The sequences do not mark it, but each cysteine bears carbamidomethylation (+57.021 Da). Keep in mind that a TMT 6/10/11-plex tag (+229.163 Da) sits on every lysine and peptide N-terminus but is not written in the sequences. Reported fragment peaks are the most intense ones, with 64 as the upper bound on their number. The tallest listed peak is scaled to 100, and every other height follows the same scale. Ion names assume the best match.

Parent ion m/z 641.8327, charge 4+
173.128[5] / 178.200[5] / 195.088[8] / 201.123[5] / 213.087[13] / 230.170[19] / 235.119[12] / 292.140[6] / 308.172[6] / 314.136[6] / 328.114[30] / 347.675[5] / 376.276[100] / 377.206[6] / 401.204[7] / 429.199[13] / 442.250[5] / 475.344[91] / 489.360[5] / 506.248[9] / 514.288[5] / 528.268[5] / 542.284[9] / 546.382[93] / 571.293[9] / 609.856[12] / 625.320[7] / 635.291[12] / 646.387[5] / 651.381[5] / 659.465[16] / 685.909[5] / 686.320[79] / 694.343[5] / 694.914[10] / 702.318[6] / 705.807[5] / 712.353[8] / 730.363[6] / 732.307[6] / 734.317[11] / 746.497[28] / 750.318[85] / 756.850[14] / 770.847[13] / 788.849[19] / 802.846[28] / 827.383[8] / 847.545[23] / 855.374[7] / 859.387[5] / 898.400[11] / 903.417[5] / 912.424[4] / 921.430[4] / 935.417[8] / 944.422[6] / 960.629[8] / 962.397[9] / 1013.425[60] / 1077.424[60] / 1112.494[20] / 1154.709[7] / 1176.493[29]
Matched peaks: 173.13 -> SL-CO internal | 195.09 -> HG internal | 201.12 -> SL internal | 213.09 -> DP internal | 230.17 -> intact tag | 235.12 -> PH internal | 292.14 -> PHG internal | 308.17 -> GHI internal | 328.11 -> DPD internal | 376.28 -> y1 | 377.21 -> b1 | 429.20 -> PHGH internal | 442.25 -> b2-CH4SO | 475.34 -> y2 | 506.25 -> b2 | 542.28 -> PHGHI internal | 546.38 -> y3 | 571.29 -> b3-CH4SO | 635.29 -> b3 | 646.39 -> y10++ | 659.47 -> y4 | 685.91 -> y11-H2O++ | 686.32 -> b4-CH4SO | 694.91 -> y11++ | 705.81 -> b10++ | 732.31 -> b4-H2O | 734.32 -> b11++ | 746.50 -> y5 | 750.32 -> b4 | 802.85 -> b12++ | 847.55 -> y6 | 859.39 -> b13++ | 898.40 -> b6-CH4SO | 944.42 -> b15-H2O++ | 960.63 -> y7 | 962.40 -> b6 | 1013.43 -> b7-CH4SO | 1077.42 -> b7 | 1112.49 -> b8-CH4SO | 1154.71 -> y9 | 1176.49 -> b8
Candidate sequences:
1) M[Oxidation]EEDPDDVPHGHITSLAVK (99%)
Modifications: oxidation on M1 | Calculated mass: 2563.2994 Da | Precursor error: +0.9 ppm | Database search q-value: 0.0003 | Order not shown by the fragments: P5-D6

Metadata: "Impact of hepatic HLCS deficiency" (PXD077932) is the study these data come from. The sample was taken from Mus musculus. Recorded for this sample: run type: fraction series; material: liver; genotype: Hlcs floxed; time: 24 h fasted; tmt mix: eGFP-injected control and iCre-injected Hlcs liver knockout; fraction: 18. Protease for the digest: trypsin. Fragmentation was carried out by HCD, with Orbitrap Fusion Lumos as the instrument.